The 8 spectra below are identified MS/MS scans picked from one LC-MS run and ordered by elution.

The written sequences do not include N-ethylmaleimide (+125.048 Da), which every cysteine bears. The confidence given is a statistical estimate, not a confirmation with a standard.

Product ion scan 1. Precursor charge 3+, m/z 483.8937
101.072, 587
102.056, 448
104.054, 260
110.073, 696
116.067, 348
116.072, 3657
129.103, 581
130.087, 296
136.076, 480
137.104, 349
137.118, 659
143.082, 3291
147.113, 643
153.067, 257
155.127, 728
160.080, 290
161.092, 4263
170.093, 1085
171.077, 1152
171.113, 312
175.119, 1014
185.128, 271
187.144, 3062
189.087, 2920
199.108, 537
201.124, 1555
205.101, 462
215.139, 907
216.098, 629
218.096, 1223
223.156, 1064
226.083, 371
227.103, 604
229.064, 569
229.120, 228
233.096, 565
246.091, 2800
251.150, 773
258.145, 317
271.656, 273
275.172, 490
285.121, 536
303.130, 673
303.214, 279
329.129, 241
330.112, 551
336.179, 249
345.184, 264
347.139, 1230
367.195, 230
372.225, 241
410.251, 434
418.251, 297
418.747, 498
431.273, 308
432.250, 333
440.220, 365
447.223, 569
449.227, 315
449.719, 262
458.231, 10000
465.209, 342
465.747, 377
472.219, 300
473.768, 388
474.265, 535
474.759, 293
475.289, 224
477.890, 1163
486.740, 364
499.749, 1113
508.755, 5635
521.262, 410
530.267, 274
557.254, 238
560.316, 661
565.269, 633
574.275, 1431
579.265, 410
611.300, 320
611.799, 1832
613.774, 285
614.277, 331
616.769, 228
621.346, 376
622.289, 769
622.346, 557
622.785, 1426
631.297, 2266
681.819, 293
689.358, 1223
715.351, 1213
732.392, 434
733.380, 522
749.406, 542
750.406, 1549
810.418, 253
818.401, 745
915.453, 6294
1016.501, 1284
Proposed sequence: STNMTPEEEQKR [very high]
Calculated mass: 1448.6566 Da; Bond coverage: 11 of 11
Explained peaks:
y1 175.119
y2 303.214
y3 431.273
y4 560.316
y5 689.358
y5++ 345.184
y6 818.401
y7 915.453
y7++ 458.231
y8 1016.501
y8++ 508.755
y9++ 574.275
y10++ 631.297
y11++ 681.819
b2 189.087
b3 303.130
y4-H2O++ 271.656
y5-H2O++ 336.179
y7-H2O++ 449.227
y7-NH3++ 449.719
y8-H2O++ 499.749
y9-H2O++ 565.269
y10-H2O++ 622.289
y10-NH3++ 622.785
b2-H2O 171.077
b3-H2O 285.121
a2 161.092
prec-H2O+++ 477.890
int(TP-CO) 171.113
int(TP) 199.108
int(MT-CO) 205.101
int(TN) 216.098
int(NM-CO) 218.096
int(PE) 227.103
int(MT) 233.096
int(NM) 246.091
int(TNM-H2O) 329.129
int(TNM) 347.139
imm(Q) 101.072
imm(E) 102.056
imm(M) 104.054

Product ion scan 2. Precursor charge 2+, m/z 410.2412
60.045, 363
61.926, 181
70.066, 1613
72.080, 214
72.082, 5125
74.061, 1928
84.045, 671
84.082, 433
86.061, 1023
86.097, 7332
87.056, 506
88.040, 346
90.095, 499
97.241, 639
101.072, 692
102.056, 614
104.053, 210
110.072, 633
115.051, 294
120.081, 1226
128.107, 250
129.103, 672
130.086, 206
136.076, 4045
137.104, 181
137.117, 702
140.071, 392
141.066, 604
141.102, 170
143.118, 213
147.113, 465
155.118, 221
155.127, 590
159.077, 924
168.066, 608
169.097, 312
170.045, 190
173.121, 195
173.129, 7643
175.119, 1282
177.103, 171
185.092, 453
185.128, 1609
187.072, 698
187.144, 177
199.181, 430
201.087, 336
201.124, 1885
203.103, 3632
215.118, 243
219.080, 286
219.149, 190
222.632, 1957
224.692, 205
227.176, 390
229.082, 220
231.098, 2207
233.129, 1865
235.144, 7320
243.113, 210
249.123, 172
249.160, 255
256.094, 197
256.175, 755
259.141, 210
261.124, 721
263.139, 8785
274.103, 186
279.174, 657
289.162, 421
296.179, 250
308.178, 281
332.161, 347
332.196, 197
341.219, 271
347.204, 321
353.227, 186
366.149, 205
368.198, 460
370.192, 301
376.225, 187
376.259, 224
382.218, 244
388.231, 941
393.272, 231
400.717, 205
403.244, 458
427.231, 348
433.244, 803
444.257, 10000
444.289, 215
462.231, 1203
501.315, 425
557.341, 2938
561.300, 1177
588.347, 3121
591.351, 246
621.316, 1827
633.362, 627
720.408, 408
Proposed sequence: VYIPATR [very high]
Calculated mass: 818.4650 Da; Bond coverage: 5 of 6
Explained peaks:
y1 175.119
y3 347.204
y4 444.257
y4++ 222.632
y5 557.341
y5++ 279.174
y6 720.408
b2 263.139
b3 376.225
y2-NH3 259.141
y4-NH3 427.231
a2 235.144
int(PA-CO) 141.102
int(PA) 169.097
imm(P) 70.066
imm(V) 72.082
imm(T) 74.061
imm(L/I) 86.097
imm(Y) 136.076

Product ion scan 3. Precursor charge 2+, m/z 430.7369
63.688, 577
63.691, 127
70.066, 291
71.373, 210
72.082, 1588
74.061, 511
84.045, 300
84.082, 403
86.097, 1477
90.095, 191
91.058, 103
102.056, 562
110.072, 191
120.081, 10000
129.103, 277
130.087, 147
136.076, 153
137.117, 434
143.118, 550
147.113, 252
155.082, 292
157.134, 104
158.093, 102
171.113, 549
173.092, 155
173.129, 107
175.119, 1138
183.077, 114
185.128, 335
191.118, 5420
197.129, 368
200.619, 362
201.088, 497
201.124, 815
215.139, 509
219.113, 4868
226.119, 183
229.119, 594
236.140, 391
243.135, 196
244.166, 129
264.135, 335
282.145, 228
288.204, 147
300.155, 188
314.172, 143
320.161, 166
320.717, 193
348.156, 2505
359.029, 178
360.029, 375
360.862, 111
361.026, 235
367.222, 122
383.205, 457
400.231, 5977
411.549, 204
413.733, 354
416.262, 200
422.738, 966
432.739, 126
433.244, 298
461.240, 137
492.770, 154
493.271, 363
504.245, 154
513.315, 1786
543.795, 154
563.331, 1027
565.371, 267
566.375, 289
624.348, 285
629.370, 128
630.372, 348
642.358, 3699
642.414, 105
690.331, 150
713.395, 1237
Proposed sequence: FAEIPQR [very high]
Calculated mass: 859.4552 Da; Bond coverage: 5 of 6
Explained peaks:
y1 175.119
y3 400.231
y4 513.315
y5 642.358
y6 713.395
b2 219.113
b3 348.156
b4 461.240
y1-NH3 158.093
y3-NH3 383.205
y5-H2O 624.348
a2 191.118
a3 320.161
a4 433.244
int(AE-CO) 173.092
int(AE-H2O) 183.077
int(AE) 201.088
int(EI-CO) 215.139
int(PQ) 226.119
int(EI) 243.135
int(AEI) 314.172
imm(P) 70.066
imm(E-H2O) 84.045
imm(L/I) 86.097
imm(E) 102.056
imm(F) 120.081

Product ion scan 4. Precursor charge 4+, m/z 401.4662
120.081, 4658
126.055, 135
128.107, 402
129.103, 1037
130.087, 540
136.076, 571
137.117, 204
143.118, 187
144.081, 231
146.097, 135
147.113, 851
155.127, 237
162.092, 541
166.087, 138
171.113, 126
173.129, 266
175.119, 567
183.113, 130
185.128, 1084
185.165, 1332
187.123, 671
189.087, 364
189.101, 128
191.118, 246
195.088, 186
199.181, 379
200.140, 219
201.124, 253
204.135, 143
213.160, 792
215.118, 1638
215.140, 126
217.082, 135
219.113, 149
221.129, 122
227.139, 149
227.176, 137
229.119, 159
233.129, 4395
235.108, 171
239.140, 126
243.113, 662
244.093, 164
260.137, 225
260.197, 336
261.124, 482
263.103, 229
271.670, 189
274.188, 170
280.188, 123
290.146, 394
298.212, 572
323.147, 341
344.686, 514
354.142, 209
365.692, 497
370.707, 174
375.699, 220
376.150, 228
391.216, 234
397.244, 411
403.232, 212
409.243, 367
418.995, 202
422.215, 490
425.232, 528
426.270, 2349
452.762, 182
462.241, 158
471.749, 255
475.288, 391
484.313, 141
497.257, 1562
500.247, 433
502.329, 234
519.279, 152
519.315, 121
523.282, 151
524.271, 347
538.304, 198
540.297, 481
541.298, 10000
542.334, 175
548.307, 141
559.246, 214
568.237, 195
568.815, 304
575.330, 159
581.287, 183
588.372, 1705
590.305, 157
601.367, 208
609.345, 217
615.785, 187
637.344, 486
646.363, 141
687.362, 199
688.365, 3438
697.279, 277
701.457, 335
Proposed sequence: ISEHVDEYKEILK [high]
Calculated mass: 1601.8301 Da; Bond coverage: 10 of 12
Explained peaks:
y1 147.113
y2 260.197
y4 502.329
y6++ 397.244
y8++ 519.279
y9++ 568.815
y10++ 637.344
y10+++ 425.232
y12+++ 497.257
b2 201.124
b10++ 615.785
y1-H2O 129.103
y1-NH3 130.087
y4-H2O 484.313
y7-H2O++ 452.762
b2-H2O 183.113
a2 173.129
imm(Y) 136.076
Likely also present: GHQVPAAFMIK, 3+, precursor 400.22. Ions: b2 195.088, b3 323.147, b4 422.215, y4 538.304, b6 590.305, y5 609.345

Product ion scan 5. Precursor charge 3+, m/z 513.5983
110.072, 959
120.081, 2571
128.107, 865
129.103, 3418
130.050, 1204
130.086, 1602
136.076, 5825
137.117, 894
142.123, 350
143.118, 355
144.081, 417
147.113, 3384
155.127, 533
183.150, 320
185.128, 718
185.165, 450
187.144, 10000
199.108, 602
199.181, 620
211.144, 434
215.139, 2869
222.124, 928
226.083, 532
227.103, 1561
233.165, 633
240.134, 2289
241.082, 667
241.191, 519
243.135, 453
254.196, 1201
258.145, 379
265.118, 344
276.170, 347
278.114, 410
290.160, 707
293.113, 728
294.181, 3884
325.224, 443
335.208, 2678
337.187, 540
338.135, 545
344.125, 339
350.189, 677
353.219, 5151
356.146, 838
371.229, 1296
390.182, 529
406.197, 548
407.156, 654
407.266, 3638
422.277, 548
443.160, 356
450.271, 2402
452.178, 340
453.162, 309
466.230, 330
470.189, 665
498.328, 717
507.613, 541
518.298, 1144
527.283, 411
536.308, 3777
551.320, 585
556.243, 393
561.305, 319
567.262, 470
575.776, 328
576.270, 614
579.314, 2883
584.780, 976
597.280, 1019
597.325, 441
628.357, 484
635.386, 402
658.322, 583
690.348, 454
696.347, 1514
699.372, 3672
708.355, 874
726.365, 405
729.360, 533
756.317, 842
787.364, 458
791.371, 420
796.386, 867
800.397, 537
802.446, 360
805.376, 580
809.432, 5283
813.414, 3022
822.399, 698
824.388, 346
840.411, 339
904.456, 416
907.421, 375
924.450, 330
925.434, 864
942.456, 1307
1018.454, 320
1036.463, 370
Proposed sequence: EKLPEENYELFK [very high]
Calculated mass: 1537.7664 Da; Bond coverage: 9 of 11
Explained peaks:
y1 147.113
y2 294.181
y3 407.266
y4 536.308
y5 699.372
y5++ 350.189
y6 813.414
y7 942.456
y9++ 584.780
b2 258.145
b3 371.229
b5 597.325
b6 726.365
b7 840.411
y1-H2O 129.103
y1-NH3 130.086
y2-H2O 276.170
y4-H2O 518.298
y6-NH3 796.386
y7-H2O 924.450
y7-NH3 925.434
y9-H2O++ 575.776
y9-NH3++ 576.270
b2-H2O 240.134
b3-H2O 353.219
b4-H2O 450.271
b5-H2O 579.314
b5-H2O++ 290.160
b6-H2O 708.355
b7-H2O 822.399
int(LP-CO) 183.150
int(PE-CO) 199.108
int(LP) 211.144
int(EL-CO) 215.139
int(PE) 227.103
int(EL) 243.135
int(YE-CO) 265.118
int(NY) 278.114
int(YE) 293.113
int(PEE-H2O) 338.135
int(PEE) 356.146
int(YEL) 406.197
int(ENY) 407.156
int(PEEN) 470.189
imm(F) 120.081
imm(Y) 136.076

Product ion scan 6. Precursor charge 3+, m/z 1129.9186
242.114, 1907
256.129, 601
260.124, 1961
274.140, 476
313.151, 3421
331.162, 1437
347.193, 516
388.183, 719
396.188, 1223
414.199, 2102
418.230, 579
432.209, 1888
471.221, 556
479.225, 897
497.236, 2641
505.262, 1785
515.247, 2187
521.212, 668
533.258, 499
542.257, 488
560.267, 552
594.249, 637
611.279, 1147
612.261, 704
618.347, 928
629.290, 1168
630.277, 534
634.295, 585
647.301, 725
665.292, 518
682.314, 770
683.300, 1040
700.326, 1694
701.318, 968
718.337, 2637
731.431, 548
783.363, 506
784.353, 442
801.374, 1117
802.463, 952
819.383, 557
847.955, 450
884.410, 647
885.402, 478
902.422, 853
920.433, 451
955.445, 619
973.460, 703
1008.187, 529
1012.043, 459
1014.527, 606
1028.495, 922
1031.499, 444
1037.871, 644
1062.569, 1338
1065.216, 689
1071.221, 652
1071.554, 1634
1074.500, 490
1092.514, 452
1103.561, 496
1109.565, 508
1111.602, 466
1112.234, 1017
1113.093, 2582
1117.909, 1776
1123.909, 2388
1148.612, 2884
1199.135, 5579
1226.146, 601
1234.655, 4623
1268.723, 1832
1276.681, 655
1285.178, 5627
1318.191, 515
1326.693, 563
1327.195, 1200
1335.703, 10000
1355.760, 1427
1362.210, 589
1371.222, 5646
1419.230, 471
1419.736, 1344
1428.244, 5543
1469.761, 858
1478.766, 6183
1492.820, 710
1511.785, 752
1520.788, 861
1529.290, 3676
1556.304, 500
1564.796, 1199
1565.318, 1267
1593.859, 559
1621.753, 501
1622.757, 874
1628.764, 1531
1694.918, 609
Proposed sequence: SATATTNATTATATTTNLTTHSPQQIALLSAAEK [very high]
Calculated mass: 3386.7165 Da; Bond coverage: 24 of 33
Explained peaks:
y3 347.193
y4 418.230
y5 505.262
y6 618.347
y7 731.431
y8 802.463
y12 1268.723
y13 1355.760
y14 1492.820
y15 1593.859
y16 1694.918
y16++ 847.955
y19++ 1012.043
y20++ 1062.569
y21++ 1113.093
y22++ 1148.612
y23++ 1199.135
y24++ 1234.655
y25++ 1285.178
y26++ 1335.703
y27++ 1371.222
y28++ 1428.244
y29++ 1478.766
y30++ 1529.290
y31++ 1564.796
b3 260.124
b4 331.162
b5 432.209
b6 533.258
b7 647.301
b8 718.337
b9 819.383
b10 920.433
b12 1092.514
y24-NH3++ 1226.146
y26-H2O++ 1326.693
y26-NH3++ 1327.195
y27-H2O++ 1362.210
y28-H2O++ 1419.230
y28-NH3++ 1419.736
y29-H2O++ 1469.761
y30-NH3++ 1520.788
y31-NH3++ 1556.304
b3-H2O 242.114
b4-H2O 313.151
b5-H2O 414.199
b6-H2O 515.247
b7-H2O 629.290
b7-NH3 630.277
b8-H2O 700.326
b9-H2O 801.374
b10-H2O 902.422
b11-H2O 973.460
b12-H2O 1074.500
prec-H2O+++ 1123.909
int(TAT-H2O) 256.129
int(TAT) 274.140
int(ATTN) 388.183

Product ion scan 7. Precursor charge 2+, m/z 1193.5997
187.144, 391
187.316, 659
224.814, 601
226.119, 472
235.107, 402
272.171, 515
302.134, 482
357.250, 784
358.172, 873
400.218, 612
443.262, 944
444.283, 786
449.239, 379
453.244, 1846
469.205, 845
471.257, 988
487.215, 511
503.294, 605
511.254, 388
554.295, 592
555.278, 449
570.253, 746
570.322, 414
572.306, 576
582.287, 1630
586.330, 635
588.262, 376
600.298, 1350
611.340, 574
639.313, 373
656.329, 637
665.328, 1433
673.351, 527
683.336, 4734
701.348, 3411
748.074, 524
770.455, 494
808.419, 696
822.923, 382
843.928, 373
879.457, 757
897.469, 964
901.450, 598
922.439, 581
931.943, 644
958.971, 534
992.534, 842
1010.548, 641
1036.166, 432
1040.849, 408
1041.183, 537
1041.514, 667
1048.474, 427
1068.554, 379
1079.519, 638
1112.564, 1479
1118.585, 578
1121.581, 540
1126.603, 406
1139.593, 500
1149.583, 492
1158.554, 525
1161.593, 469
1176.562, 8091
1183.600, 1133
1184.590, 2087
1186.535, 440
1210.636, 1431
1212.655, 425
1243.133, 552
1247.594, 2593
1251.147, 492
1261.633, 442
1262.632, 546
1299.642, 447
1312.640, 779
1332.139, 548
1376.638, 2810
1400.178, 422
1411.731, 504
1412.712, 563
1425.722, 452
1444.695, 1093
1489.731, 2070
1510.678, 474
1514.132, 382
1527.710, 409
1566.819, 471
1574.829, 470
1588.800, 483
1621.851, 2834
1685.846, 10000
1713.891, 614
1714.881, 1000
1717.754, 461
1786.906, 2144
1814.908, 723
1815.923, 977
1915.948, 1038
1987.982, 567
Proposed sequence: IGTGAAETPVIEAPPM[Oxidation]EFDSPLK [very high]
Calculated mass: 2385.1774 Da; Bond coverage: 12 of 22
Explained peaks:
y3 357.250
y4 444.283
y9 1079.519
y10 1176.562
y11 1247.594
y12 1376.638
y13 1489.731
y14 1588.800
y15 1685.846
y16 1786.906
y17 1915.948
b5 400.218
b6 471.257
b7 600.298
b8 701.348
b10 897.469
b11 1010.548
b12 1139.593
b13 1210.636
y10-CH4SO 1112.564
y10-H2O 1158.554
y11-CH4SO 1183.600
y12-CH4SO 1312.640
y13-CH4SO 1425.722
y15-CH4SO 1621.851
b6-H2O 453.244
b7-H2O 582.287
b8-H2O 683.336
b10-H2O 879.457
b11-H2O 992.534
b12-H2O 1121.581
a6 443.262
a7 572.306
a8 673.351
prec-CH4SO++ 1161.593
prec-H2O++ 1184.590
int(AET) 302.134

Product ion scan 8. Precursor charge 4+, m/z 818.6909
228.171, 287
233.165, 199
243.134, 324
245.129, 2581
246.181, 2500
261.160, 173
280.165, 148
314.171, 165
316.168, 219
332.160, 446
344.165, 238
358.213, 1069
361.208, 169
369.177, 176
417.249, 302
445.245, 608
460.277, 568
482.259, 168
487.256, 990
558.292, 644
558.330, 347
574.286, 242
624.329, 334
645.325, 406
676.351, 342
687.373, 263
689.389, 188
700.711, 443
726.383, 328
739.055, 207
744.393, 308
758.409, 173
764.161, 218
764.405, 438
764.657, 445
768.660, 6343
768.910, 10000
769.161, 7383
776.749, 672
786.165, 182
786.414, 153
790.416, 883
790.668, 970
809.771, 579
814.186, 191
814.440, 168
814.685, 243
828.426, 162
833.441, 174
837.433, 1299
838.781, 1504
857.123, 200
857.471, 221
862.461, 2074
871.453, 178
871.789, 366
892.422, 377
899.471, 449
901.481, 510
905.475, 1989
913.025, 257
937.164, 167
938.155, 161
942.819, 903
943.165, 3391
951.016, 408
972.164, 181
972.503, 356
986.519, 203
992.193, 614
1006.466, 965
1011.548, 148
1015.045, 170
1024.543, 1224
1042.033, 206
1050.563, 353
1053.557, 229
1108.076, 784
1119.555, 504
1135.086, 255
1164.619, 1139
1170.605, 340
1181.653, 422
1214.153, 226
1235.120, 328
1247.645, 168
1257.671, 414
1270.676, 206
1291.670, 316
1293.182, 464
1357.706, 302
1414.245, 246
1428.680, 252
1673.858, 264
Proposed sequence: ISPFLEASVIDAQVKPTLDKLNTDTDVDVK [very high]
Calculated mass: 3270.7235 Da; Bond coverage: 23 of 29
Explained peaks:
y2 246.181
y3 361.208
y4 460.277
y6 676.351
y8 892.422
y9 1006.466
y10 1119.555
y11 1247.645
y11++ 624.329
y15 1673.858
y15++ 837.433
y16++ 901.481
y17++ 951.016
y18++ 1015.045
y19++ 1050.563
y19+++ 700.711
y20++ 1108.076
y20+++ 739.055
y21++ 1164.619
y21+++ 776.749
y22++ 1214.153
y22+++ 809.771
y23++ 1257.671
y23+++ 838.781
y24++ 1293.182
y24+++ 862.461
y25++ 1357.706
y25+++ 905.475
y26++ 1414.245
y26+++ 943.165
y27+++ 992.193
y27++++ 744.393
y28+++ 1024.543
y28++++ 768.660
y29+++ 1053.557
y29++++ 790.416
b4 445.245
b5 558.330
b6 687.373
b7 758.409
b26+++ 938.155
y2-H2O 228.171
y15-H2O++ 828.426
b3-H2O 280.165
b22-H2O++ 1181.653
a4 417.249
prec-H2O++++ 814.186
prec-NH3++++ 814.440
int(FL-CO) 233.165
int(LE) 243.134
int(PF) 245.129
int(FL) 261.160
int(LEA) 314.171
int(SPF) 332.160
int(PFL) 358.213
int(PFLE) 487.256
int(PFLEA) 558.292
int(PFLEAS) 645.325
y28++++ 13C 768.910
y28++++ 13C2 769.161
y29++++ 13C 790.668
prec-NH3++++ 13C 814.685

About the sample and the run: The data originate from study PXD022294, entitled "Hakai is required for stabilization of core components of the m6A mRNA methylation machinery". The biological source of the sample is Drosophila melanogaster. The sample: strain: S2R+; material: cells; silac mix: Hakai knockdown (heavy) vs lacZ control knockdown (light), forward. Cleavage enzyme: trypsin. Fragment spectra were generated by HCD and measured on Q Exactive Plus.